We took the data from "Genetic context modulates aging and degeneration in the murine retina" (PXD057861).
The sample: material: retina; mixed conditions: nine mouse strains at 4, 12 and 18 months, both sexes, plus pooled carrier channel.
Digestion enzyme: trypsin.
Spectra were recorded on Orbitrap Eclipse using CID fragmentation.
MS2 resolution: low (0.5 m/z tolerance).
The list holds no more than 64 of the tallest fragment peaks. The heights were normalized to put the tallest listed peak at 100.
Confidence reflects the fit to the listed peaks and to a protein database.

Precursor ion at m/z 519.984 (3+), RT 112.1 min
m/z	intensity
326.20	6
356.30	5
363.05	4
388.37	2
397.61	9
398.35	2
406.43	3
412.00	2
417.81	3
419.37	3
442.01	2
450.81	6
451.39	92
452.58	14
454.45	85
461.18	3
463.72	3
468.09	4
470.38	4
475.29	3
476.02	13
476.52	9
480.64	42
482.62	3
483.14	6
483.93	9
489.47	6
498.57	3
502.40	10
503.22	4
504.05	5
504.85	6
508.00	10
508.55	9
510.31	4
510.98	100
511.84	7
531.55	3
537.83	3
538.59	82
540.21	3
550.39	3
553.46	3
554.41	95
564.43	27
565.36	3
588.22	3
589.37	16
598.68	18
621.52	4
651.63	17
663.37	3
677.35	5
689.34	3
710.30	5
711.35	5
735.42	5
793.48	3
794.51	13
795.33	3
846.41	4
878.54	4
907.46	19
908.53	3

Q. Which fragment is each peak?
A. 451.39: y1 +K[TMTpro]; 538.59: y2 +S; 651.63: y3 +I; 475.29: b2 +[TMTpro]-GI; 663.37: b4 +MG; 794.51: b5 +M; 397.61: b5^2; 907.46: b6 +L; 454.45: b6^2; 510.98: b7^2 +I; 554.41: b8^2 +S; 452.58: y1 M+1; 795.33: b5 M+1; 908.53: b6 M+1

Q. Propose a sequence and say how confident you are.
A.
1. [TMTpro]-GIMGMLISK[TMTpro] (confidence 0.99)

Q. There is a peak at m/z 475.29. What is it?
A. m/z 475.29 is assigned as b2, that is, the first 2 residues (GI), charge 1+.

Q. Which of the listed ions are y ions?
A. y1, y2 and y3.

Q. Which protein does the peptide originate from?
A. DNA polymerase delta subunit 3 (Pold3, Q9EQ28), residues 189 to 197.